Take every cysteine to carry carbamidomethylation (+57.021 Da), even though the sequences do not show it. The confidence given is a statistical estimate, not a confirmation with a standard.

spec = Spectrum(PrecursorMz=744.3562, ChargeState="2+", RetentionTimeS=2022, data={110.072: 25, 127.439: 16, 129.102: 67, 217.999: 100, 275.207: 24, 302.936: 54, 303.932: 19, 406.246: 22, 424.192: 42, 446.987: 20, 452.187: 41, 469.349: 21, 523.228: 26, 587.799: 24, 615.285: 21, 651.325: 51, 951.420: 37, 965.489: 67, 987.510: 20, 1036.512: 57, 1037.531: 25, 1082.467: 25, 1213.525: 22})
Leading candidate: ADAGHAGVSANMMKK, 90%
Formula: C60H102N20O20S2
Theoretical neutral mass: 1486.7021 Da
Precursor mass error: -2.8 ppm
Share of listed intensity explained: 61%
Cleavages seen: 6 of 14
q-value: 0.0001
Protein: Spindlin-1 (SPIN1, Q9Y657)
Position in protein: 15-29
Species: Homo sapiens
Precursor neutral mass: 1486.698 Da
What each peak is:
- 275.207: y2
- 406.246: y3
- 651.325: y5
- 965.489: y9
- 1036.512: y10
- 452.187: b5
- 523.228: b6
- 951.420: b11
- 1082.467: b12
- 1213.525: b13
- 129.102: y1-18
- 424.192: a5
- 110.072: imm(H)

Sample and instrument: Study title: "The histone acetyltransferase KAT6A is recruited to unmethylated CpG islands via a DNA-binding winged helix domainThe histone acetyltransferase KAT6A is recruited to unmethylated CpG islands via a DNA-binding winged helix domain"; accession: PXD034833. Sampled organism(s): Homo sapiens. Experimental condition: strain: HEK293; material: cells; extract: FLAG immunoprecipitation. Protease used: trypsin. How were the spectra acquired? On Q Exactive HF, using HCD.